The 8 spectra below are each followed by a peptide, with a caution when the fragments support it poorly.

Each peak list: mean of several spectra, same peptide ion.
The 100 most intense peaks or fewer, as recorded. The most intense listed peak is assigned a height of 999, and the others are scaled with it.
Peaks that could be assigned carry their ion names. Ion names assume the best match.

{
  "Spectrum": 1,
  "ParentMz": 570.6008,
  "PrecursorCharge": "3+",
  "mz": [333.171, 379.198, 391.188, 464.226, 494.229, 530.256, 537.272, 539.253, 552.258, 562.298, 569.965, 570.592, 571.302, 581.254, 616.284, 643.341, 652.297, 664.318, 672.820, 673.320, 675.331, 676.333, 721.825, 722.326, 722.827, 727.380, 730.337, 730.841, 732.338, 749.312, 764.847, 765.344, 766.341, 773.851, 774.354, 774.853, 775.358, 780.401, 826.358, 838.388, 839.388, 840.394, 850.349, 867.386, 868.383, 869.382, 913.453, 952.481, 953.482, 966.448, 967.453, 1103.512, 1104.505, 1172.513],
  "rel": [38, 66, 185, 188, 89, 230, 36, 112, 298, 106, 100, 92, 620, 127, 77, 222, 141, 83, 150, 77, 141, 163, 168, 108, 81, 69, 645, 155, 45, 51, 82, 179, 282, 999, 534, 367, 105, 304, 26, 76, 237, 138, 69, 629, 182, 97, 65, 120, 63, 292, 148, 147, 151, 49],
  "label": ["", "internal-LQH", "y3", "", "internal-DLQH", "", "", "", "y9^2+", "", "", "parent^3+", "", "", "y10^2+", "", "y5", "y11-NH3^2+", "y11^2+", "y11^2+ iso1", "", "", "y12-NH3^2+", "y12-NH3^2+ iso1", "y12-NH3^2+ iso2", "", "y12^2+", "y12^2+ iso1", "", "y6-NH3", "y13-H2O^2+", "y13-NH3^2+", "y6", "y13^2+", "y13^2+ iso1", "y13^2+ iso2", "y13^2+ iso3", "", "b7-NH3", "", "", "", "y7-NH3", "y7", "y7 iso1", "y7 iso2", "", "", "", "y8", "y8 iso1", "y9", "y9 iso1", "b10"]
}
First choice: YSDLQHVTNNFSER
Probability correct: 0.99
Formula: C73H108N22O26 | Calculated monoisotopic mass: 1708.7805 Da | Share of listed intensity explained: 68% | Bonds covered: 11 of 13 | Residues whose order the peaks leave open: S12-R14

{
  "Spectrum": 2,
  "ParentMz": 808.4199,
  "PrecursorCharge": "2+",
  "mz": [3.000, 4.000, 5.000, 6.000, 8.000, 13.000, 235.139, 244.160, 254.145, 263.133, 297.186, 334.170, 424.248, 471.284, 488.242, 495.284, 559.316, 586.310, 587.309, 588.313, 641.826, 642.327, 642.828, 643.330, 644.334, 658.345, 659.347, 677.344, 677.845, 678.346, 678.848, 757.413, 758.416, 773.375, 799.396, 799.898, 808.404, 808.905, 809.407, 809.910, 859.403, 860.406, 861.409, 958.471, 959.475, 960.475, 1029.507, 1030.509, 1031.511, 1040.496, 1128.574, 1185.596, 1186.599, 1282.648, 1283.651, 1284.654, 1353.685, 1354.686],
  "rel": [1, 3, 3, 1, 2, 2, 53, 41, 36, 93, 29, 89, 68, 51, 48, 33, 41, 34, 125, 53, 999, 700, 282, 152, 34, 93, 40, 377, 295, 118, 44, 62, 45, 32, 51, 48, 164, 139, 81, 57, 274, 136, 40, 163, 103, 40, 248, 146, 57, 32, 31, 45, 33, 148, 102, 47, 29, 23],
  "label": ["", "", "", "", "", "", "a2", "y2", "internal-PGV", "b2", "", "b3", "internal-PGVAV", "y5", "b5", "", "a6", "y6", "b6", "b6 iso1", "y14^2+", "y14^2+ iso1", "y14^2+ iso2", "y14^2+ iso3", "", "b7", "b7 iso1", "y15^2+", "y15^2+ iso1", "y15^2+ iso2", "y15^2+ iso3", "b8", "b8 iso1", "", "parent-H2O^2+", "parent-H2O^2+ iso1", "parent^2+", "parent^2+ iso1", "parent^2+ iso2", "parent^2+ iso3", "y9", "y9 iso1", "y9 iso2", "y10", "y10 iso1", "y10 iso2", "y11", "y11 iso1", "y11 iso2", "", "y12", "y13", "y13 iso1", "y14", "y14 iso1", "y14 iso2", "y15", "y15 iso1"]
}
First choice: VYAPGVAVSEGN[+0.9840]GGLPK
Probability correct: 0.99
Formula: C72H114N18O24 | Calculated monoisotopic mass: 1614.8253 Da | Share of listed intensity explained: 97% | Bonds covered: 10 of 16 | Residues whose order the peaks leave open: V1-Y2, S9-G11, G13-L15, P16-K17

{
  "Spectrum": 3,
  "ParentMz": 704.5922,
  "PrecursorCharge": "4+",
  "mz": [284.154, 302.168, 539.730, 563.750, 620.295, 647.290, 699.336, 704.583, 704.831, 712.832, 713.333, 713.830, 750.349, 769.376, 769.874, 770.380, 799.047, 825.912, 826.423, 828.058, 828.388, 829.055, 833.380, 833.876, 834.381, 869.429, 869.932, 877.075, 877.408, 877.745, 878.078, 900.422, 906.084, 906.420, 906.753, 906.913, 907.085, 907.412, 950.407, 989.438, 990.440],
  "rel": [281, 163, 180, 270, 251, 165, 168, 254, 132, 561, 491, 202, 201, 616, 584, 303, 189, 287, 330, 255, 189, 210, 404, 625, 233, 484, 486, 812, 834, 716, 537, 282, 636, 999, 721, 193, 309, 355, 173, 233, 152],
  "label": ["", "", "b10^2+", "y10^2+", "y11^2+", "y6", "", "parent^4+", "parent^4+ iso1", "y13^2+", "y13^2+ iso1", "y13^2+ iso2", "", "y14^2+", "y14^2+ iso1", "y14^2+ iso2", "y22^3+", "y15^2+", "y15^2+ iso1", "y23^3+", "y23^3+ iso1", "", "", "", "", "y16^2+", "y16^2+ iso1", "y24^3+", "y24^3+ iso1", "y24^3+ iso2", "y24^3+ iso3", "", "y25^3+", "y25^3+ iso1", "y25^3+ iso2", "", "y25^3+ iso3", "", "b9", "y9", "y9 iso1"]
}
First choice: VSFSFHGGMQSLINALHNEVGDDNVK
Probability correct: 0.99
Formula: C122H187N35O40S | Calculated monoisotopic mass: 2814.3395 Da | Share of listed intensity explained: 80% | Bonds covered: 13 of 25 | Residues whose order the peaks leave open: F5-M9, N14-A15, N18-V20, G21-K26

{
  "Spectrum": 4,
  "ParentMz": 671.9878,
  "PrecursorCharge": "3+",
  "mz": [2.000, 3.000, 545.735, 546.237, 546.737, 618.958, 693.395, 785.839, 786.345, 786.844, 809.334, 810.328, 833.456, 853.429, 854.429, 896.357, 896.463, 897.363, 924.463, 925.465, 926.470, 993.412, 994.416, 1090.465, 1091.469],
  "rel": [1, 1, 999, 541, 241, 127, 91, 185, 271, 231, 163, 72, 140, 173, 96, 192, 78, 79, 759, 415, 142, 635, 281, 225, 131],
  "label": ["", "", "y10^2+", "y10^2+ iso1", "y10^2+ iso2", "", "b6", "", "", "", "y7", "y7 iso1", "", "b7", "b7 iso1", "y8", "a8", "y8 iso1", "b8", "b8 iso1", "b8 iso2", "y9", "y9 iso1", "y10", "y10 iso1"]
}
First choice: VPHVIFC[+57.0215]APPSGSDDYPR
Probability correct: 0.90
Formula: C90H132N24O27S | Calculated monoisotopic mass: 2012.9414 Da | Share of listed intensity explained: 85% | Bonds covered: 6 of 17 | Residues whose order the peaks leave open: V1-F6, G12-R18

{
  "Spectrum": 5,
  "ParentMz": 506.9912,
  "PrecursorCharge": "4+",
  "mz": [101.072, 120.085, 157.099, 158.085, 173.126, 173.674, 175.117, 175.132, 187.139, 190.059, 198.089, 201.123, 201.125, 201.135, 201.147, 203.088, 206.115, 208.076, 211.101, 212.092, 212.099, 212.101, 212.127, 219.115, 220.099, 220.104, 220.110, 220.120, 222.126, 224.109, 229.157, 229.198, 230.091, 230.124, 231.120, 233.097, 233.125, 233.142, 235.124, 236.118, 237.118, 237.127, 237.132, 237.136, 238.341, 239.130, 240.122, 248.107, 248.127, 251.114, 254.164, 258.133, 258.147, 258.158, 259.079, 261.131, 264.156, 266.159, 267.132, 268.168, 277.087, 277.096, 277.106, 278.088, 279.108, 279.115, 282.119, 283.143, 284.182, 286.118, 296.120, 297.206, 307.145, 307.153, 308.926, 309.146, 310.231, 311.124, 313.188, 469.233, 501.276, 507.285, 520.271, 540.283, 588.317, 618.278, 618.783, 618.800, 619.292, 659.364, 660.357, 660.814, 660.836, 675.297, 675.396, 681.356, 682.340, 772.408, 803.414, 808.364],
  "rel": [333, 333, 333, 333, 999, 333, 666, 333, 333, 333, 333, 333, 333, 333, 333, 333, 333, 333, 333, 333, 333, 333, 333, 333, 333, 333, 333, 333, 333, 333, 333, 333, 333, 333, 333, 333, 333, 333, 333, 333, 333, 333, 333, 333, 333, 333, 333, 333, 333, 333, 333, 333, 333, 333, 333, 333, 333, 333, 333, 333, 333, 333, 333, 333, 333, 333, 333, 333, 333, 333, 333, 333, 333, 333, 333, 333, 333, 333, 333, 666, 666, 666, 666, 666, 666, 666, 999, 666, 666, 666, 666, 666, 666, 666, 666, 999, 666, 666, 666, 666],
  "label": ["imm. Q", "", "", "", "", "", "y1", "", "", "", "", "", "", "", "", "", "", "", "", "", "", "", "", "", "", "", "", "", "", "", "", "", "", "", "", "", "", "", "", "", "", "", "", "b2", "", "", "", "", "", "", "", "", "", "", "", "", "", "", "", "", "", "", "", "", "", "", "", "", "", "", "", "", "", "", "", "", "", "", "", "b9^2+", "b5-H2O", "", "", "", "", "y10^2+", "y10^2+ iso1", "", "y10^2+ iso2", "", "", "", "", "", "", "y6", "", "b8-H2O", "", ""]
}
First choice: VHPNAASIM[+15.9949]FMEPGHSQR
Probability correct: 0.45
Could also be: VHPNAASIMFM[+15.9949]EPGHSQR (0.40)
The site of the modification is ambiguous.

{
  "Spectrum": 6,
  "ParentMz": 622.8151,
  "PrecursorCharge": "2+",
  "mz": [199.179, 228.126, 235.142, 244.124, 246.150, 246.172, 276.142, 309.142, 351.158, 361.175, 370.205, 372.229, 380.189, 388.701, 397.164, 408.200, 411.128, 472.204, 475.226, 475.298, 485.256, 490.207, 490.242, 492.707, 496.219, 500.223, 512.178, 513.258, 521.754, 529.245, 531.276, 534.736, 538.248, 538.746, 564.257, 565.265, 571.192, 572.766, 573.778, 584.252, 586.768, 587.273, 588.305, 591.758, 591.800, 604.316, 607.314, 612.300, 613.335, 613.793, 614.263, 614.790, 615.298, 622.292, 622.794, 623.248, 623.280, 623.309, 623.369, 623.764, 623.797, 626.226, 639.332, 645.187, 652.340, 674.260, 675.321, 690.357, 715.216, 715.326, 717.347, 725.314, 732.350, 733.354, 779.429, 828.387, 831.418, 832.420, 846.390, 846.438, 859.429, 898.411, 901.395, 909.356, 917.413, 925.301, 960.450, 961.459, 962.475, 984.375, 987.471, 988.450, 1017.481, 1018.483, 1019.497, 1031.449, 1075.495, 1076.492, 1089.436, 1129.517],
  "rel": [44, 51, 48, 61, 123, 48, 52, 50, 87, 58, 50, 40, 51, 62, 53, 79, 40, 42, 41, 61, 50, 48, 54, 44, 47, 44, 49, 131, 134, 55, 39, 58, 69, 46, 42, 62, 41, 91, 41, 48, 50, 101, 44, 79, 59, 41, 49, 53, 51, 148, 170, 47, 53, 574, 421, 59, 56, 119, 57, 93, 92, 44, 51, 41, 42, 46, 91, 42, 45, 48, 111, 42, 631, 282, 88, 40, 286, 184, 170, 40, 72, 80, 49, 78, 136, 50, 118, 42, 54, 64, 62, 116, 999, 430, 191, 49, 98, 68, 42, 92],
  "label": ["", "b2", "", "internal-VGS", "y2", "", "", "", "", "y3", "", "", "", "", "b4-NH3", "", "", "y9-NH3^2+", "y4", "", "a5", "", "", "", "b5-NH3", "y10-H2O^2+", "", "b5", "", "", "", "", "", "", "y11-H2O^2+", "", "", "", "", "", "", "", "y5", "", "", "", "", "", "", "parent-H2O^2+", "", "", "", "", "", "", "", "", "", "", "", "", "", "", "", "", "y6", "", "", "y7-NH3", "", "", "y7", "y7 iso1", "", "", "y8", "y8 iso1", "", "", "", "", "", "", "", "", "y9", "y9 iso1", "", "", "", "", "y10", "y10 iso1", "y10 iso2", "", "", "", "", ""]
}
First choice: VQGEVGSLNDAR
Probability correct: 0.99
Formula: C50H85N17O20 | Calculated monoisotopic mass: 1243.6157 Da | Share of listed intensity explained: 43% | Bonds covered: 9 of 11 | Residues whose order the peaks leave open: V1-Q2, A11-R12

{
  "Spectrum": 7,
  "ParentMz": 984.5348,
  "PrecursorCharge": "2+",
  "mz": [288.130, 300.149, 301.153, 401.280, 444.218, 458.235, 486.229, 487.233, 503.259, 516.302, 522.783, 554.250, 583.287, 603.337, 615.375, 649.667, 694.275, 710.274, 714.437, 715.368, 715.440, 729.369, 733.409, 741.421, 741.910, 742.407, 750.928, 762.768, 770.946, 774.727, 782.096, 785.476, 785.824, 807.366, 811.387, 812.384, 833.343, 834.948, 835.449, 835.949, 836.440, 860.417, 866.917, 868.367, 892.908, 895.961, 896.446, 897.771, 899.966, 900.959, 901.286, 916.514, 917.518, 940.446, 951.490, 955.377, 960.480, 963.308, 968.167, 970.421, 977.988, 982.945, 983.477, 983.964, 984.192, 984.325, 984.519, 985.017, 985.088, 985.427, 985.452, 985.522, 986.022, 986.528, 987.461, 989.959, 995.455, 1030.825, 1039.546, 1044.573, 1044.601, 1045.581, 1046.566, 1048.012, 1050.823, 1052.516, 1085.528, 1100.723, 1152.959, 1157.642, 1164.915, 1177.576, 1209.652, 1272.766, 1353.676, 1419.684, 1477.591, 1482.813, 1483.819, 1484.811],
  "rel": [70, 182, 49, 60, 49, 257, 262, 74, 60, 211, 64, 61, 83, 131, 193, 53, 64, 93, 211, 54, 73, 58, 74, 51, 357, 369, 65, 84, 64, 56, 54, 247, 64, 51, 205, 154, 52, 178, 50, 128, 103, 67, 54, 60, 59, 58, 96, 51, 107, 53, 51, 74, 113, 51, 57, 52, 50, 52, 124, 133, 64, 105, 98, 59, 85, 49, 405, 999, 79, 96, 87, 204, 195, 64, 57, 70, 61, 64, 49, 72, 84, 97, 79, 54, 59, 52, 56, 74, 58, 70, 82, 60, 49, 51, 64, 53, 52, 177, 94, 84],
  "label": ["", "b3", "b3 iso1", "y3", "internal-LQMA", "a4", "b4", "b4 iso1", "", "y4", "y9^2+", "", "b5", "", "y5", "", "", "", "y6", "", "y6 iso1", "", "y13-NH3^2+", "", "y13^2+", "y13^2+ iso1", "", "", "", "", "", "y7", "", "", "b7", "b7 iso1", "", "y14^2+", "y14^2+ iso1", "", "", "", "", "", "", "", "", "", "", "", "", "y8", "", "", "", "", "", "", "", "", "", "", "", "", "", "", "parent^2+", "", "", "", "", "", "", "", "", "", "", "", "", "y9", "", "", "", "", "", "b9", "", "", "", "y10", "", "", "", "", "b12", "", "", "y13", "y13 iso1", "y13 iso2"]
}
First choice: VAEWPDLLQMAVVDLIR
Probability correct: 0.99
Formula: C90H146N22O25S | Calculated monoisotopic mass: 1967.0550 Da | Share of listed intensity explained: 42% | Bonds covered: 11 of 16 | Residues whose order the peaks leave open: V1-E3, D6-L7, L15-R17

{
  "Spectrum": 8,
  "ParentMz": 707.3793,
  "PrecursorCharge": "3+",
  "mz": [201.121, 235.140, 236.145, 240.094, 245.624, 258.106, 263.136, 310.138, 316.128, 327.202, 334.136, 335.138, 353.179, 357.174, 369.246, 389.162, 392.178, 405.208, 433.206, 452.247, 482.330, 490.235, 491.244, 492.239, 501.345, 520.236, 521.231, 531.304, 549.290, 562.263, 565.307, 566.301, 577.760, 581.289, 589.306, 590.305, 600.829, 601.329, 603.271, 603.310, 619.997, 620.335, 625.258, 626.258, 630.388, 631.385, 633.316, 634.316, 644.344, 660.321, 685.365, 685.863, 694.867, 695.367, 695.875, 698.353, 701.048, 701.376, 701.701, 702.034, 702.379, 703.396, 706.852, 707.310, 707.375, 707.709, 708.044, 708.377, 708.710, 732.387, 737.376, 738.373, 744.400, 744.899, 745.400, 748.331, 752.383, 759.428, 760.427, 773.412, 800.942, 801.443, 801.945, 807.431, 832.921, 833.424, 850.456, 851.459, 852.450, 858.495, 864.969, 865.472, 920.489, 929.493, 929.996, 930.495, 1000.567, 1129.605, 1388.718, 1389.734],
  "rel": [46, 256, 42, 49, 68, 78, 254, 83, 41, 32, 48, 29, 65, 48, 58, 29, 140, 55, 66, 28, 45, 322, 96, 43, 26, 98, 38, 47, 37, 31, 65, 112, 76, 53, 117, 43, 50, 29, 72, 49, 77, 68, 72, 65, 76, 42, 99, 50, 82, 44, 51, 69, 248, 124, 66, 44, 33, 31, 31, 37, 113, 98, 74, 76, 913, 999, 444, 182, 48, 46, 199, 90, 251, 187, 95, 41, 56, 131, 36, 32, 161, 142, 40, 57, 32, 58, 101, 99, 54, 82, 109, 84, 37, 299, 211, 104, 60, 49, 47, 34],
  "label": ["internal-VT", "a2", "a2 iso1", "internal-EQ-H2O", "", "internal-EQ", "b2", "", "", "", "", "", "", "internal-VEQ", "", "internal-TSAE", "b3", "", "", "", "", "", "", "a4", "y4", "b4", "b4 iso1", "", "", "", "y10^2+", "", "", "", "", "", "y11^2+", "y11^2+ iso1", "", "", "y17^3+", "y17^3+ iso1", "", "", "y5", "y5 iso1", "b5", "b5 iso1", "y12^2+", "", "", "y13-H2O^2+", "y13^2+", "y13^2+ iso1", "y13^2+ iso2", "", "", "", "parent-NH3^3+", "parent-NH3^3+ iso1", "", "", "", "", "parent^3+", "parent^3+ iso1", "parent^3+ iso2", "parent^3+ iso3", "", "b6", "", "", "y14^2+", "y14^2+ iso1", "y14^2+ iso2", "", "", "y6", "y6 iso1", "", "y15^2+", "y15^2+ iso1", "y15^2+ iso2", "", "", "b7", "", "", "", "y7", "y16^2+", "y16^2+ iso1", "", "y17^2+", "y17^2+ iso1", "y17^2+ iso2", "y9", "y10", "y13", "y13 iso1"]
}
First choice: YVEQLVTSAEAAVEEVVKR
Probability correct: 0.99
Formula: C93H154N24O32 | Calculated monoisotopic mass: 2119.1161 Da | Share of listed intensity explained: 69% | Bonds covered: 13 of 18 | Residues whose order the peaks leave open: Y1-V2, V16-R19

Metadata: The sample is from Zea mays. Note that fragmentation was by CID.